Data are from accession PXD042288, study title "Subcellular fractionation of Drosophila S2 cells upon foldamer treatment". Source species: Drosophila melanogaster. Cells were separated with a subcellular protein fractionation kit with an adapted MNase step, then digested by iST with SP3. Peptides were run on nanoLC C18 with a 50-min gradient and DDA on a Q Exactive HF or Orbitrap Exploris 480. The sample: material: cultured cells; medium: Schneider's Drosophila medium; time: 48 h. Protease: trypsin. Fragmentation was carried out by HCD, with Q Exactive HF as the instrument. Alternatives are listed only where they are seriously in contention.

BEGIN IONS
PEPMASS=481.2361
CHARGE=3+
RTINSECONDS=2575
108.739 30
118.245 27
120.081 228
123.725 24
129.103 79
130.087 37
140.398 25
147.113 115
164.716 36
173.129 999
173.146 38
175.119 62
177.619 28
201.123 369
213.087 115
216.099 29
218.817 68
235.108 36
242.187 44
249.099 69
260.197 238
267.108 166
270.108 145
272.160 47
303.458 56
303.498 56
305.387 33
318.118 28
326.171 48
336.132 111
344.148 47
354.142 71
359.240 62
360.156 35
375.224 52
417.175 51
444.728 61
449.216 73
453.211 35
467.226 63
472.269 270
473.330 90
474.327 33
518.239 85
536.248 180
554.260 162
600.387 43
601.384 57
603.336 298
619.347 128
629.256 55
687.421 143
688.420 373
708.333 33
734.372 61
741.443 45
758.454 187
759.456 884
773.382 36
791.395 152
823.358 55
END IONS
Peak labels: y1 147.11; y2 260.20; y3 375.22; y5 619.35; y6 734.37; y7 791.40; y8 2+ 444.73; b2 267.11; b3 354.14; b4 467.23; b5 554.26; b7 708.33; b8 823.36; y1-H2O 129.10; y1-NH3 130.09; y2-H2O 242.19; y7-H2O 773.38; b2-H2O 249.10; b3-H2O 336.13; b4-H2O 449.22; b5-H2O 536.25; PGD internal 270.11; PDI internal 326.17; DFP internal 360.16; PGDF internal 417.18; PGDFPD internal 629.26; immonium F 120.08
First choice: EHSISPGDFPDIK, near certain
PTMs: none
Molecular formula: C64H96N16O22
Monoisotopic mass: 1440.6885 Da
Intensity explained: 35%
Bond coverage: 10 of 12
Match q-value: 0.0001
Protein: AT21416p (Past1, Q8T8W3)
Position in protein: 348-360
Measured neutral mass: 1440.686 Da
Likely interfering peptide: SLASQLALR (2+), giving y1 175.12; b2 201.12; b3 272.16; y3 359.24; y5 600.39; y7 758.45